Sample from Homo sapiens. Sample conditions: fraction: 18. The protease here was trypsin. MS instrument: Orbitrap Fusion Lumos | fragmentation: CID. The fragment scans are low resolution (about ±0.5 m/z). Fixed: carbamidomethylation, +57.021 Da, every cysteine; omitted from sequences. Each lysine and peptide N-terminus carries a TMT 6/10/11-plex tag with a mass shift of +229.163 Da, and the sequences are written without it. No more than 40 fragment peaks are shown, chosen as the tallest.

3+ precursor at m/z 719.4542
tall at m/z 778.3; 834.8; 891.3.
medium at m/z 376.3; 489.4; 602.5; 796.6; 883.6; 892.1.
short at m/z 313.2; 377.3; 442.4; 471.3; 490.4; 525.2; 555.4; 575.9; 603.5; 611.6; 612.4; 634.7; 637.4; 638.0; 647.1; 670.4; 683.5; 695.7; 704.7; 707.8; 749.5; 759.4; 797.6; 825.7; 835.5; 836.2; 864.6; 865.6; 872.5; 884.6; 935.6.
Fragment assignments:
m/z 834.8: b15^2
m/z 891.3: b16^2
m/z 778.3: b14^2
m/z 376.3: y1
m/z 489.4: y2
m/z 883.6: b7
m/z 796.6: b6
m/z 602.5: y3
m/z 611.6: b11^2
m/z 704.7: b13^2
m/z 647.1: b12^2
m/z 490.4: y2 13C
m/z 884.6: b7 13C
m/z 864.6: y5
m/z 377.3: y1 13C
m/z 797.6: b6 13C
m/z 575.9: b10^2
m/z 637.4: y10^2
m/z 749.5: y4
m/z 935.6: y6
m/z 603.5: y3 13C
m/z 683.5: b5
m/z 471.3: y2-H2O
m/z 555.4: b3
m/z 442.4: b2
Top hit: VLIGALSPGLAADFLLK
Probability: 0.99
Modified residues: only the fixed ones | Formula: C97[13C]8H176N20[15N]2O25 | Bonds covered: 12 of 16 | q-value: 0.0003 | Neutral mass: 2155.341 Da | Residues the ladder does not order: V1-L2, G4-A5, P8-L10